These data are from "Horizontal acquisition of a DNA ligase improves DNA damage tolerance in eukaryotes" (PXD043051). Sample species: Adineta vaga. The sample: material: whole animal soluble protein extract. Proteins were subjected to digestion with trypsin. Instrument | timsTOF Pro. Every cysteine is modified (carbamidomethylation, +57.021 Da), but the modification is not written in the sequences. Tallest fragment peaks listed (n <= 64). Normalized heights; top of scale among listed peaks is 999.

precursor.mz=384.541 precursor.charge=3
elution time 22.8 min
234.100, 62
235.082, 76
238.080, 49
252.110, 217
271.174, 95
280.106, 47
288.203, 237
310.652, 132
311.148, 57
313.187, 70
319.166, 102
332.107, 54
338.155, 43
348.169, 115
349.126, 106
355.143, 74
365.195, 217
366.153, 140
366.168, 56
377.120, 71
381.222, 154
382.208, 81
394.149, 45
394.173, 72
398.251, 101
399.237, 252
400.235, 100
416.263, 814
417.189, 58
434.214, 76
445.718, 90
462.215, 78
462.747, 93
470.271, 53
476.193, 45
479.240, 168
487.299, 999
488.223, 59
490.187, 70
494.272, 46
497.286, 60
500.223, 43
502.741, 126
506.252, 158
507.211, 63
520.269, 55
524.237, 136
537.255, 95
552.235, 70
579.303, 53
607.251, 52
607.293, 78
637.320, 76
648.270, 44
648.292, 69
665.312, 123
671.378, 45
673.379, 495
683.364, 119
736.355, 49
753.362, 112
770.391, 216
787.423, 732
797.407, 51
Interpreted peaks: [(252.110, "NH internal"), (271.174, "y2-NH3"), (288.203, "y2"), (313.187, "AQL internal"), (348.169, "b3-NH3"), (365.195, "b3"), (366.153, "NHN internal"), (398.251, "y3-H2O"), (399.237, "y3-NH3"), (416.263, "y3"), (462.215, "b4-NH3"), (462.747, "y7^2+"), (470.271, "y4-NH3"), (479.240, "b4"), (487.299, "y4"), (500.223, "NWAQ internal"), (552.235, "NHNW internal"), (637.320, "a5"), (648.292, "b5-NH3"), (665.312, "b5"), (673.379, "y5"), (736.355, "b6"), (770.391, "y6-NH3"), (787.423, "y6")]
Proposed sequence: LNHNWAQLR
Match confidence: secure, 99%
Chemical formula: C51H78N18O13
Calculated mass: 1150.5996 Da
Matched intensity: 64%
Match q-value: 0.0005
Measured neutral mass: 1150.601 Da